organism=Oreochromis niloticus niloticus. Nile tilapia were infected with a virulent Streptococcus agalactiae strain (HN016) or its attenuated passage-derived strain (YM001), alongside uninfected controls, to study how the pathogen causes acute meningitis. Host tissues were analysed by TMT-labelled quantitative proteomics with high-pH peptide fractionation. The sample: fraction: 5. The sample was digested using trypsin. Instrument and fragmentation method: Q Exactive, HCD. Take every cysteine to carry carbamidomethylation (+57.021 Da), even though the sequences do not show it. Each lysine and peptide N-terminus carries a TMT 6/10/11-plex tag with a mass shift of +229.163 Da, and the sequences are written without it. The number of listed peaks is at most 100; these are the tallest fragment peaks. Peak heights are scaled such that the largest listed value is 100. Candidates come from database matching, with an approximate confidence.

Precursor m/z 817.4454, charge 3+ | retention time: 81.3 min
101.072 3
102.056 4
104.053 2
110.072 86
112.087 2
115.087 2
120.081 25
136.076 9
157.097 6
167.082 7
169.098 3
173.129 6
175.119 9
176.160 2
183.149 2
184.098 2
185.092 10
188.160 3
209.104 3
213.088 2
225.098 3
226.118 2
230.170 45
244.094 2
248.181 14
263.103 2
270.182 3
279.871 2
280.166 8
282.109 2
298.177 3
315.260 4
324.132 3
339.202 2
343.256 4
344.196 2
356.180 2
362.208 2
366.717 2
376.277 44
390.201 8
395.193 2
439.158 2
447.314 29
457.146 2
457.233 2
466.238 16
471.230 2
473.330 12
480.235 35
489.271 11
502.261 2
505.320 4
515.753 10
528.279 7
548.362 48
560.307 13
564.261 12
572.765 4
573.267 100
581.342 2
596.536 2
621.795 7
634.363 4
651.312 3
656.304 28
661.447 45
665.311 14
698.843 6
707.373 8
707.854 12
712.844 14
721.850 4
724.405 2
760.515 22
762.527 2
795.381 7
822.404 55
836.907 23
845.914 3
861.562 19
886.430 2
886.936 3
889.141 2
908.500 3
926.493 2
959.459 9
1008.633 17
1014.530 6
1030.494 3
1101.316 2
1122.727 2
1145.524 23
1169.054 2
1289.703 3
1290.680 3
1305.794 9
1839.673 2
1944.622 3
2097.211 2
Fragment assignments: 376.277 y1, 447.314 y2, 548.362 y3, 661.447 y4, 760.515 y5, 861.562 y6, 1008.633 y7, 1305.794 y10, 390.201 b1, 489.271 b2, 560.307 b3, 707.373 b4, 822.404 b5, 959.459 b6, 480.235 b6^2+, 1030.494 b7, 515.753 b7^2+, 1145.524 b8, 573.267 b8^2+, 621.795 b9^2+, 665.311 b10^2+, 721.850 b11^2+, 795.381 b12^2+, 845.914 b13^2+, 471.230 b6-18^2+, 564.261 b8-18^2+, 656.304 b10-18^2+, 712.844 b11-18^2+, 836.907 b13-18^2+, 362.208 a1, 157.097 int(PS-28), 167.082 int(PS-18), 185.092 int(PS), 209.104 int(HA), 213.088 int(DP), 263.103 int(FD), 280.166 int(PSI-18), 298.177 int(PSI), 324.132 int(DHA), 439.158 int(DHAD), 110.072 H immonium, 120.081 F immonium, 230.170 whole tag
Candidates, best first:
#1 CVAFDHADPSIFTVLTAK: almost certain, 99%
PTMs: only the fixed ones
Formula: C106[13C]8H178N24[15N]2O31S
Error: +2.6 ppm
Intensity explained: 79%
Source protein: Homogentisate 1,2-dioxygenase (HGD, A0A669CLR0)
Protein positions: 301-318
Taxon: Oreochromis niloticus
Termini: one end was not made by the enzyme
Order not shown by the fragments: none